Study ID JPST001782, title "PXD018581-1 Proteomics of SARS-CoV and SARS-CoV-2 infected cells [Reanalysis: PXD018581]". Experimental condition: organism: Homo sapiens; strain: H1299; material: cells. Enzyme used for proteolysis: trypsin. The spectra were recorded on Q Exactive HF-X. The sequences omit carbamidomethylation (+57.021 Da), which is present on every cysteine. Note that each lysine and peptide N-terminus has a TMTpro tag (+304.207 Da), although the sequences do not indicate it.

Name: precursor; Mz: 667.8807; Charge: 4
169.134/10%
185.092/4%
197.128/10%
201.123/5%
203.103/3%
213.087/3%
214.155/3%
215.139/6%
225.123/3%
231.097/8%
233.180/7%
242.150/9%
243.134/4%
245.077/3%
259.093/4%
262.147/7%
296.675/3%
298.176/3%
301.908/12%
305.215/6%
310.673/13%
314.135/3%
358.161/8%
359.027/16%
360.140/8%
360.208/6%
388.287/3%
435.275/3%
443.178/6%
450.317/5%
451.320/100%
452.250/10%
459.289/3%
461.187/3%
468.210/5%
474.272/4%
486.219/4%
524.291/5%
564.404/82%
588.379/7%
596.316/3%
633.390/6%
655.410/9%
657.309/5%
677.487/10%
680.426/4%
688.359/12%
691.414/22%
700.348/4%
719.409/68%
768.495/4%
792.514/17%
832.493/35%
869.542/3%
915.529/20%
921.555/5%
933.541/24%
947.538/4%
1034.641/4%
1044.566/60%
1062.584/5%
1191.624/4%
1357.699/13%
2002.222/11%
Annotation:
  451.32 y1
  564.40 y2
  677.49 y3
  792.51 y4
  921.56 y5
  1034.64 y6
  452.25 b1
  719.41 b4
  832.49 b5
  933.54 b6
  1062.58 b7
  1191.62 b8
  459.29 b2-CH4SO
  655.41 b4-CH4SO
  768.50 b5-CH4SO
  869.54 b6-CH4SO
  915.53 b6-H2O
  1044.57 b7-H2O
  691.41 a4
  169.13 internal PV-CO
  185.09 internal TT-H2O
  197.13 internal PV
  203.10 internal TT
  213.09 internal TE-H2O
  214.16 internal LQ-CO
  215.14 internal IT
  225.12 internal LE-H2O
  231.10 internal TE
  242.15 internal LQ
  243.13 internal LE
  245.08 internal ED
  259.09 internal EE
  358.16 internal LED
  360.14 internal TEE
  461.19 internal TEET
  486.22 internal QLED
  305.22 intact tag
Putative IDs:
1) M(ox)APVITEETTLQLEDIIK, secure
Molecular formula: C106[13C]14H204N22[15N]4O38S | Mass error: +1.3 ppm | Intensity explained: 77% | Bonds covered: 12 of 17 | Neutral mass: 2667.494 Da